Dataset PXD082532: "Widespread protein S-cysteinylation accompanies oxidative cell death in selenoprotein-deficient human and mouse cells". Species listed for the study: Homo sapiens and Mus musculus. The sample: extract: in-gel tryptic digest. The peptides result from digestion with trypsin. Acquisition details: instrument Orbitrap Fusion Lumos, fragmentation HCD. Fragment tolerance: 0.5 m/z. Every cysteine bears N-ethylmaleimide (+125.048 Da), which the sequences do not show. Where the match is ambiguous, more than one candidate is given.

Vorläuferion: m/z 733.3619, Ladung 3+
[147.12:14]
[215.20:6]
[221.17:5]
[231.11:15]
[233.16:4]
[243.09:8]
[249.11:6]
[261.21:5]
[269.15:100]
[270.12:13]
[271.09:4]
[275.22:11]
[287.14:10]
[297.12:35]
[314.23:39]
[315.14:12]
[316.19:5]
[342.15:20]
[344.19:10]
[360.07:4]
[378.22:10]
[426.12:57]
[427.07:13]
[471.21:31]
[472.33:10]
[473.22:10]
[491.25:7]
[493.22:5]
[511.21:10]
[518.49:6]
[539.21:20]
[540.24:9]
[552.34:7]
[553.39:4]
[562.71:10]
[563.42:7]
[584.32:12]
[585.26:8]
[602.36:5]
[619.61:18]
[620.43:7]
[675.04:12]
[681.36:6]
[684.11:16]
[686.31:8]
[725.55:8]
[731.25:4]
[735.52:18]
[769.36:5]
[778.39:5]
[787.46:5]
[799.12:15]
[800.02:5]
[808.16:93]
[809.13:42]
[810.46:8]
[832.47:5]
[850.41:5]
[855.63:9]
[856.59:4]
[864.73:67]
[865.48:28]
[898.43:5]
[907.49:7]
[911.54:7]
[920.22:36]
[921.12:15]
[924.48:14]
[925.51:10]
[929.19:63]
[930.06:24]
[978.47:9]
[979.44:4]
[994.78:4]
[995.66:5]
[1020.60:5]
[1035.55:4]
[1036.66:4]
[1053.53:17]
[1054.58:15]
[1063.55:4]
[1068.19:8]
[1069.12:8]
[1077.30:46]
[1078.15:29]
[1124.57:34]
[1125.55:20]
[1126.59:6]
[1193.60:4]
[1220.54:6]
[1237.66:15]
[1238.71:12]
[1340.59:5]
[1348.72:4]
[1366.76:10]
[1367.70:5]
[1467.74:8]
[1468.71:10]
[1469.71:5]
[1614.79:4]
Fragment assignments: {"y1+": 147.12, "y2+": 275.22, "y4+": 552.34, "y5+": 681.36, "y7+": 924.48, "y8+": 1053.53, "y9+": 1124.57, "y9++": 562.71, "y10+": 1237.66, "y11+": 1366.76, "y11++": 684.11, "y12+": 1467.74, "y13+": 1614.79, "y13++": 808.16, "y13+++": 539.21, "y14++": 864.73, "y15++": 929.19, "b2+": 342.15, "b3+": 471.21, "b4+": 584.32, "b5+": 731.25, "b6+": 832.47, "y7-NH3+": 907.49, "y8-H2O+": 1035.55, "y11-H2O+": 1348.72, "y11-H2O++": 675.04, "y12-H2O++": 725.55, "y13-H2O++": 799.12, "y14-H2O++": 855.63, "b11-H2O++": 686.31, "a2+": 314.23, "y10++ or y15+++": 619.61, "b3+ isotope": 472.33, "y7+ isotope": 925.51, "y9+ isotope": 1125.55, "y10+ isotope": 1238.71, "y11+ isotope": 1367.70}
Shortlist: {"CLELFTELAEDKENYKK": "high"}
Formula: C98H152N22O33S | Calculated monoisotopic mass: 2197.0613 Da | Explained intensity: 46% | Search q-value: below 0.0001 | Stretches of unproven order: C1-L2, D11-K12, N14-Y15